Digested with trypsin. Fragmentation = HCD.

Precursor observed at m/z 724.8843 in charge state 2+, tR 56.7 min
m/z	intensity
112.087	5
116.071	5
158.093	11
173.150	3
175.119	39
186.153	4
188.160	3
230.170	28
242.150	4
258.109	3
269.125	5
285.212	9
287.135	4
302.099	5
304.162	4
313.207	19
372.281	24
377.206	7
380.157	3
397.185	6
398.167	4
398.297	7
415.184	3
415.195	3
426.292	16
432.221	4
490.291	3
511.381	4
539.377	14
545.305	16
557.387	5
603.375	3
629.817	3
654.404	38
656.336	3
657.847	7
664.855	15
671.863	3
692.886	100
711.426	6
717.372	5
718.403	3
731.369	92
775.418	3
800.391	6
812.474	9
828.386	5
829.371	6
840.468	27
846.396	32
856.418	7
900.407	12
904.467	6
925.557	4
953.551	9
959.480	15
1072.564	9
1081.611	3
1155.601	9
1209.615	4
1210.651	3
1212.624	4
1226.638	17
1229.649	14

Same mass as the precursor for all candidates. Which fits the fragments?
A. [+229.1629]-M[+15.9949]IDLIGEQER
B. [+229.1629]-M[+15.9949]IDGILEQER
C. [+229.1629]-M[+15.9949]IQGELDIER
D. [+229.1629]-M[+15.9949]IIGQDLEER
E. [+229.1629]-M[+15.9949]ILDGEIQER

Candidate E, [+229.1629]-M[+15.9949]ILDGEIQER. Matched b and y ions: 9 for A, 8 for B, 6 for C, 8 for D and 14 for E.

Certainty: 99%
Peak labels: 112.087 [imm. R-17]; 158.093 [y1-17]; 175.119 [y1]; 230.170 [tag ion]; 287.135 [y2-17]; 302.099 [int DGE]; 304.162 [y2]; 377.206 [b1]; 415.184 [int LDGE]; 415.195 [y3-17]; 426.292 [b2-64]; 432.221 [y3]; 490.291 [b2]; 539.377 [b3-64]; 545.305 [y4]; 603.375 [b3]; 654.404 [b4-64]; 656.336 [y5-18]; 692.886 [prec-64^2]; 711.426 [b5-64]; 718.403 [b4]; 731.369 [y6]; 775.418 [b5]; 828.386 [y7-18]; 829.371 [y7-17]; 840.468 [b6-64]; 846.396 [y7]; 904.467 [b6]; 953.551 [b7-64]; 959.480 [y8]; 1072.564 [y9]; 1081.611 [b8-64]; 1210.651 [b9-64]